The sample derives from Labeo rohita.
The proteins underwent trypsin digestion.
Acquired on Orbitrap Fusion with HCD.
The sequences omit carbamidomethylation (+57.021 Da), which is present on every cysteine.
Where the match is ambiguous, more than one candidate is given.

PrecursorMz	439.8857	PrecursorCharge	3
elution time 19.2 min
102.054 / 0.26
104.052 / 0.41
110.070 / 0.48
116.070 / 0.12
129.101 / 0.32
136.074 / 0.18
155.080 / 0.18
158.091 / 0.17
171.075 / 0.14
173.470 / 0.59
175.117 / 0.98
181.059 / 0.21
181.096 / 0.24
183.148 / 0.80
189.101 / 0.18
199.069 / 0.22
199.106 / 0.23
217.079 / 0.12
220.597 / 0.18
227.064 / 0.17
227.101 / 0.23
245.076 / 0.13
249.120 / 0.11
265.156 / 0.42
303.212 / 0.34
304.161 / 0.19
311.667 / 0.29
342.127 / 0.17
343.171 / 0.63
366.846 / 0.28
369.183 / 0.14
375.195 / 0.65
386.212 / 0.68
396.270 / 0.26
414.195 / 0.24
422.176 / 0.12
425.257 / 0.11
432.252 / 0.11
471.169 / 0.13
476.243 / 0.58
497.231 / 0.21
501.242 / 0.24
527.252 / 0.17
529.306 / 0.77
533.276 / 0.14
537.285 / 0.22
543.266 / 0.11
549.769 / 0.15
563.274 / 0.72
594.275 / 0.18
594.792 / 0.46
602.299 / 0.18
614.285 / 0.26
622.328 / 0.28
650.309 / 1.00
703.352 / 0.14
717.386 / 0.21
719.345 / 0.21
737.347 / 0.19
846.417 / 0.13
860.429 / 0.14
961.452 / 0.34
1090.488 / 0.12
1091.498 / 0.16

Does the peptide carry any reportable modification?
No, none to report.

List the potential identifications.
#1 EDGRPISSTAER (99%)

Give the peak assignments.
102.054 is a1, 158.091 is y1-NH3, 175.117 is y1, 217.079 is a2, 220.597 is b4-H2O++, 227.064 is b2-H2O, 245.076 is b2, 304.161 is y2, 369.183 is b7-H2O++, 375.195 is y3, 476.243 is y4, 537.285 is y10++, 563.274 is y5, 594.792 is y11++, 650.309 is y6, 737.347 is b7-H2O

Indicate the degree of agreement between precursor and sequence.
Error +2.4 ppm vs. calculated m/z 439.8846.

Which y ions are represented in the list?
y1, y2, y3, y4, y5, y6, y10 and y11.

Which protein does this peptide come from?
Basement membrane-specific heparan sulfate proteoglycan core-like protein (ROHU_029862, A0A498LVR7), residues 1627 to 1638 (shared; other genes: 1).

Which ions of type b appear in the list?
b2.